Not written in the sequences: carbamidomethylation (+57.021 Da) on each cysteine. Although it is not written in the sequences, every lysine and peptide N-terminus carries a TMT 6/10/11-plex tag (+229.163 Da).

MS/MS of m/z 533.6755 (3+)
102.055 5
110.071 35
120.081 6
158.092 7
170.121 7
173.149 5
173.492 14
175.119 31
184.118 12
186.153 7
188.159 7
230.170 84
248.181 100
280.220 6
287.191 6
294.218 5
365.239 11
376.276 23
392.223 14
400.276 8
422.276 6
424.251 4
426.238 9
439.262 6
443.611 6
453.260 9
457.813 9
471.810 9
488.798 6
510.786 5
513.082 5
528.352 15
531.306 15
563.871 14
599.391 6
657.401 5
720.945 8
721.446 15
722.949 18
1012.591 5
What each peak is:
y1 +R	175.119
y6	657.401
y10	1012.591
b1²⁺ +K	294.218
b4²⁺ +AQG	422.276
b5²⁺ +V	471.810
b6²⁺ +L	528.352
b7²⁺ +A	563.871
b8²⁺ +A	599.391
y1-NH3	158.092
whole tag	230.170
Sequences that fit:
* KAQGVLAAQVR, 0.99
Chemical formula: C65[13C]8H129N19[15N]2O18; Error: +0.8 ppm; Cleavages seen: 7 of 10; Observed mass: 1598.005 Da; Order not fixed by the main ion series: A2-G4, Q9-V10

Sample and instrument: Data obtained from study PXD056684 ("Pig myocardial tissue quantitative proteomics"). Taxon: Sus scrofa domesticus. Myocardial proteins were digested with trypsin on 30K filters and labelled with TMT10plex. Peptides were separated on a 50 cm C18 nano-column with a 300 min gradient and analysed on an Orbitrap Fusion by DDA with HCD fragmentation. For digestion, trypsin was used. Instrument used: Orbitrap Fusion. Fragmentation used: HCD.